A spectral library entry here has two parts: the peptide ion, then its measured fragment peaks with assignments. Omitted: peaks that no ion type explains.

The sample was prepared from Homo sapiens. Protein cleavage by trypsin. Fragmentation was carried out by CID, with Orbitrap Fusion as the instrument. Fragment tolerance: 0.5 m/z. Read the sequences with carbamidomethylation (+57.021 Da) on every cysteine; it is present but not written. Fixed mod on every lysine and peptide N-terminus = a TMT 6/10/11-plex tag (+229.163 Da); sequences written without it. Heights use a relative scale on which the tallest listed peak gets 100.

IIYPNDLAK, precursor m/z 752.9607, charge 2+
315.2	22	a1
343.3	53	b1
376.4	30	y1
447.3	16	y2
456.4	74	b2
560.4	55	y3
561.3	10	y3 isotope
619.4	70	b3
620.4	13	b3 isotope
675.6	18	y4
743.7	32	precursor-H2O++
886.5	100	y6
887.5	22	y6 isotope
945.6	55	b6
946.5	16	b6 isotope
1049.5	77	y7
1050.6	14	y7 isotope
1129.6	11	b8
1162.7	59	y8
1163.6	19	y8 isotope
Certainty: 99%

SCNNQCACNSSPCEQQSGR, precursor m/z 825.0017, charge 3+
319.2	12	y3
447.2	10	y4
481.2	51	y8++
525.0	33	y9++
532.9	12	b7++
568.1	7	y10++
575.2	26	y5
576.2	6	y5 isotope
612.8	10	b8++
669.9	27	b9++
704.4	29	y6
713.4	73	b10++
740.9	14	y13++
748.0	37	b11-H2O++
756.9	7	b11++
833.4	17	b5
834.5	5	b5 isotope
864.3	6	y7
885.6	9	b13++
961.4	100	y8
962.4	51	y8 isotope
993.4	10	b6
1048.4	36	y9
1049.4	17	y9 isotope
1064.5	25	b7
1065.4	8	b7 isotope
1078.2	24	b16++
1121.7	19	b17++
1135.4	8	y10
1136.5	6	y10 isotope
1224.5	21	b8
1225.4	7	b8 isotope
1338.5	10	b9
1425.5	9	b10
1512.6	29	b11
1513.7	16	b11 isotope
Certainty: 99%

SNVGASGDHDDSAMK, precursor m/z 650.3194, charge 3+
376.3	49	y1
507.3	98	y2
508.2	26	y2 isotope
516.8	77	y7++
527.9	47	b9++
530.2	22	b3
578.3	40	y3
579.1	14	y3 isotope
585.5	87	b10++
587.3	18	b4
602.8	12	y9++
642.8	82	b11++
644.5	100	precursor-H2O+++
658.3	17	b5
665.5	76	y4
713.0	53	b13-H2O++
722.0	33	b13++
745.3	15	b6
780.5	59	y5
781.4	14	y5 isotope
787.5	16	b14++
895.5	61	y6
917.4	63	b8
918.6	26	b8 isotope
Certainty: 99%